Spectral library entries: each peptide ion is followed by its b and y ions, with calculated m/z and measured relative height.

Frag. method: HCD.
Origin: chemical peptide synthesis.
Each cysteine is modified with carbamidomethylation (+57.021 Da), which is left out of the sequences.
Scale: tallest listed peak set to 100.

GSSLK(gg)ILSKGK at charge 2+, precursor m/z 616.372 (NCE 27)
> 145.061 5 "b2"
> 147.113 13 "y1"
> 204.134 47 "y2"
> 232.093 5 "b3"
> 332.229 23 "y3"
> 345.177 7 "b4"
> 419.261 72 "y4"
> 444.287 22 "y7++"
> 500.829 41 "y8++"
> 532.345 57 "y5"
> 543.319 7 "b10++"
> 544.345 100 "y9++"
> 587.315 43 "b5"
> 587.861 54 "y10++"
> 645.429 83 "y6"
> 700.399 36 "b6"
> 813.483 39 "b7"
> 887.567 66 "y7"
> 900.515 15 "b8"
> 1000.651 14 "y8"
> 1028.610 14 "b9"
> 1085.631 19 "b10"
> 1087.683 8 "y9"

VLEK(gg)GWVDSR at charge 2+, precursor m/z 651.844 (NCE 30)
> 175.119 5 "y1"
> 213.160 34 "b2"
> 262.151 66 "y2"
> 342.202 7 "b3"
> 377.178 26 "y3"
> 476.246 21 "y4"
> 481.246 19 "y7++"
> 545.767 19 "y8++"
> 584.340 12 "b4"
> 602.309 27 "y9++"
> 641.362 4 "b5"
> 662.326 20 "y5"
> 719.347 100 "y6"
> 827.441 6 "b6"
> 926.509 5 "b7"
> 961.485 39 "y7"
> 1041.536 5 "b8"
> 1090.528 51 "y8"
> 1203.612 4 "y9"

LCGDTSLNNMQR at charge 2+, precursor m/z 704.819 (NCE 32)
> 175.119 12 "y1"
> 274.122 26 "b2"
> 303.178 7 "y2"
> 331.143 4 "b3"
> 434.218 7 "y3"
> 446.170 5 "b4"
> 547.218 1 "b5"
> 548.261 12 "y4"
> 648.277 5 "y11++"
> 662.304 30 "y5"
> 775.388 23 "y6"
> 862.420 33 "y7"
> 963.468 41 "y8"
> 1078.495 16 "y9"
> 1135.516 100 "y10"
> 1295.547 10 "y11"

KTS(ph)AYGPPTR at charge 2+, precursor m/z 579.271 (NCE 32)
> 175.119 21 "y1"
> 230.150 34 "b2"
> 276.167 2 "y2"
> 373.219 8 "y3"
> 397.148 5 "b3"
> 468.185 2 "b4"
> 470.272 47 "y4"
> 527.294 86 "y5"
> 631.249 5 "b5"
> 688.270 7 "b6"
> 690.357 65 "y6"
> 761.394 100 "y7"
> 928.392 22 "y8"
> 1029.440 10 "y9"

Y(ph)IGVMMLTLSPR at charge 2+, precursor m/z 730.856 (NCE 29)
> 175.119 5 "y1"
> 272.172 11 "y2"
> 357.121 30 "b2"
> 359.204 20 "y3"
> 414.142 34 "b3"
> 472.288 8 "y4"
> 474.754 1 "y8++"
> 513.211 14 "b4"
> 573.336 31 "y5"
> 644.251 7 "b5"
> 686.420 26 "y6"
> 775.292 6 "b6"
> 817.460 39 "y7"
> 948.501 100 "y8"
> 1047.569 11 "y9"
> 1104.590 89 "y10"